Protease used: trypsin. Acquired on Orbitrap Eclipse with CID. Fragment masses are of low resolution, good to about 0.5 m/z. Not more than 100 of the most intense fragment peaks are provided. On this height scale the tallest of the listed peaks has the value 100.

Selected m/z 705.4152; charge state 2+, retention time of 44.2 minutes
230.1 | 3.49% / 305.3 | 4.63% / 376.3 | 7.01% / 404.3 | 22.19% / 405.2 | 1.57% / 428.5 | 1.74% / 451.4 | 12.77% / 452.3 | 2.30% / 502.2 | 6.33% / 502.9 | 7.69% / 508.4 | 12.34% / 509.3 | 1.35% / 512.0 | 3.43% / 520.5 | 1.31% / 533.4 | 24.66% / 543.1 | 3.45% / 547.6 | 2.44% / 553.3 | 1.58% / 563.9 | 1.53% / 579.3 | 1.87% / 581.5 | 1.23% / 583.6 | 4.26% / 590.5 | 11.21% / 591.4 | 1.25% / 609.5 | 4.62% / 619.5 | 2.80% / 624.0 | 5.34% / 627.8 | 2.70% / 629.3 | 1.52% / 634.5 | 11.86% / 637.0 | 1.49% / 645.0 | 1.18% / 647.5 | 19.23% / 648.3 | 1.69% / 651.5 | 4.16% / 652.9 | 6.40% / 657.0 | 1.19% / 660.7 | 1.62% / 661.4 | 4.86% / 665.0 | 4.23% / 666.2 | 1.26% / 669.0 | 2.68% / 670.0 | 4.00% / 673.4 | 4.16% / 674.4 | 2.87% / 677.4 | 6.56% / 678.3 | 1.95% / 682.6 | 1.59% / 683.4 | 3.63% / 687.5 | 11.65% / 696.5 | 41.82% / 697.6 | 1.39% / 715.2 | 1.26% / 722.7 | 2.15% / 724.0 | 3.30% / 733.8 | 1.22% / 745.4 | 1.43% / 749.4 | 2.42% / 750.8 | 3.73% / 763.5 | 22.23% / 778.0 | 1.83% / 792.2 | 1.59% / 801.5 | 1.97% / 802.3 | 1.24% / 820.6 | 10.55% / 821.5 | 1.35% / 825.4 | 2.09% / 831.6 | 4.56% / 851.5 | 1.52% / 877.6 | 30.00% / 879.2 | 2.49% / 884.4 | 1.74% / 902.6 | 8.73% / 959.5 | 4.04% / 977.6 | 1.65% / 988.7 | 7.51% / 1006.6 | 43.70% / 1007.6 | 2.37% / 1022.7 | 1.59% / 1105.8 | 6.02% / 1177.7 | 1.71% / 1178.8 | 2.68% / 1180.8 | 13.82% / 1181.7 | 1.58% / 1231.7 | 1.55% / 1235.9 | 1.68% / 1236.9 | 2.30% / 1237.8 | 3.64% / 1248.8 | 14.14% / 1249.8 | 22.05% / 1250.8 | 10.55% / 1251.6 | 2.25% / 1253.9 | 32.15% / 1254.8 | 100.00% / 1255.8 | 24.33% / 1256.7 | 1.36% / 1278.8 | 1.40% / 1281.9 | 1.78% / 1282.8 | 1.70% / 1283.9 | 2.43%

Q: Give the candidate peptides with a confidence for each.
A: (+304.21)-VEGGPGTGK(+304.21)
Match probability: 99%

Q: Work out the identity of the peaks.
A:
| m/z | ion |
|---|---|
| 1006.6 | y8 |
| 696.5 | precursor-H2O^2 |
| 877.6 | y7 |
| 533.4 | b2 |
| 763.5 | y5 |
| 404.3 | b1 |
| 647.5 | b4 |
| 451.4 | y1 |
| 508.4 | y2 |
| 590.5 | b3 |
| 820.6 | y6 |
| 902.6 | b7 |
| 988.7 | y8-H2O |
| 609.5 | y3 |
| 959.5 | b8 |
| 619.5 | a4 |
| 1007.6 | y8 13C |
| 452.3 | y1 13C |
| 648.3 | b4 13C |
| 405.2 | b1 13C |
| 509.3 | y2 13C |
| 821.5 | y6 13C |

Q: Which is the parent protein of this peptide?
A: Helicase (DEJ48_24335, A0A5P2C4A5), residues 237 to 245 (not unique: other genes encoding it, 9).